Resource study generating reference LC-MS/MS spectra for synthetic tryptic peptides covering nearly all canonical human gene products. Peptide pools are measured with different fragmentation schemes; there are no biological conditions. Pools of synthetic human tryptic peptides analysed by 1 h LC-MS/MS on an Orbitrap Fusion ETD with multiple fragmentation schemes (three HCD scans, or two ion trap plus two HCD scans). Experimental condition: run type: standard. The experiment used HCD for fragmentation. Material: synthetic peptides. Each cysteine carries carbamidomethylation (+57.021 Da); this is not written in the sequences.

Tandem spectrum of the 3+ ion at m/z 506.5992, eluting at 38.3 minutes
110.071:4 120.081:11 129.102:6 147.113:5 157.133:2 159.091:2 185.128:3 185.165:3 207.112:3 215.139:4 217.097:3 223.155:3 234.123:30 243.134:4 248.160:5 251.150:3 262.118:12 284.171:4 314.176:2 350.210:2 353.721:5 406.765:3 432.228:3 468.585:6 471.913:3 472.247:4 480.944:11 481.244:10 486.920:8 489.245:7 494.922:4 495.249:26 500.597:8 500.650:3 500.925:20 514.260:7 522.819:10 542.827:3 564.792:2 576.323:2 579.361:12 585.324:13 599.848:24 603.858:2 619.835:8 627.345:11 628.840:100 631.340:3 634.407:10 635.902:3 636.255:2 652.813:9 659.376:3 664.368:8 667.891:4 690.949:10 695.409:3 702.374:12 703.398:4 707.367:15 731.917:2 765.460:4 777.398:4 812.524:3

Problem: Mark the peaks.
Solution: [(147.113, "y1"), (284.171, "y2"), (207.112, "y3^2"), (514.260, "y4"), (627.345, "y5"), (314.176, "y5^2"), (585.324, "y9^2"), (628.840, "y10^2"), (702.374, "y11^2"), (468.585, "y11^3"), (262.118, "b2"), (129.102, "y1-H2O"), (576.323, "y9-H2O^2"), (619.835, "y10-H2O^2"), (234.123, "a2"), (500.597, "prec-H2O^3"), (500.925, "prec-NH3^3"), (215.139, "internal LT"), (110.071, "immonium H"), (120.081, "immonium F"), (159.091, "immonium W")]

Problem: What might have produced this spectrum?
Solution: NFSWRSILTEHK [confident]